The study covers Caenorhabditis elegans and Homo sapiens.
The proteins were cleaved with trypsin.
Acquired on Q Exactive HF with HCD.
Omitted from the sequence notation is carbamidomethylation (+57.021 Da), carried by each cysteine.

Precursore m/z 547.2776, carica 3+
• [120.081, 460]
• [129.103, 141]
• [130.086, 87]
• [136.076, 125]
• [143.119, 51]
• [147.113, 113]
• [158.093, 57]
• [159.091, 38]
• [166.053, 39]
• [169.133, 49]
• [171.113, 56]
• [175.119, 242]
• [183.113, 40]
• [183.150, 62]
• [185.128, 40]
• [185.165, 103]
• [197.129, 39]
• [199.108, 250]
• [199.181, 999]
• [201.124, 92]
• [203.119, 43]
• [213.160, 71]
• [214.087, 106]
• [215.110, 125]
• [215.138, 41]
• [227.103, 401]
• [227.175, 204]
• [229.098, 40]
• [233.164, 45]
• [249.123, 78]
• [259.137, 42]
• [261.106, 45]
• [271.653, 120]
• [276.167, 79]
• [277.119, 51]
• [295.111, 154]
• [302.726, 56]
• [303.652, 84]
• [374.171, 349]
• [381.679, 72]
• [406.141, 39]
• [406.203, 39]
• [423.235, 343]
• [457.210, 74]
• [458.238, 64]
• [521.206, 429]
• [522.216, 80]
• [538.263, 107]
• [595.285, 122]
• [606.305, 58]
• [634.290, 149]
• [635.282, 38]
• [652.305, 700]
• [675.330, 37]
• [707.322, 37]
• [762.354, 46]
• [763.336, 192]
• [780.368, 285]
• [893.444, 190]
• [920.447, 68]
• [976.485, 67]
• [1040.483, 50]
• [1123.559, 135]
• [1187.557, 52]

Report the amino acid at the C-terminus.
Arginine (R)

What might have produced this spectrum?
IIPEFM[+15.9949]IQGGDFTR - 0.99

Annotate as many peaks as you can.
{"120.081": "imm(F)", "158.093": "y1-NH3", "175.119": "y1", "199.108": "int(PE-CO)", "199.181": "a2", "203.119": "y3-H2O++", "227.103": "int(PE)", "227.175": "b2", "249.123": "int(FT)", "259.137": "y2-NH3", "276.167": "y2", "277.119": "int(EF)", "295.111": "int(FM[+15.9949])", "374.171": "int(PEF)", "381.679": "y7-H2O++", "423.235": "y3", "521.206": "int(PEFM[+15.9949])", "538.263": "y4", "595.285": "y5", "634.290": "y6-H2O", "635.282": "y6-NH3", "652.305": "y6", "675.330": "y12-CH4SO++", "707.322": "y12++", "762.354": "y7-H2O", "763.336": "y7-NH3", "780.368": "y7", "893.444": "y8", "976.485": "y9-CH4SO", "1040.483": "y9", "1123.559": "y10-CH4SO", "1187.557": "y10"}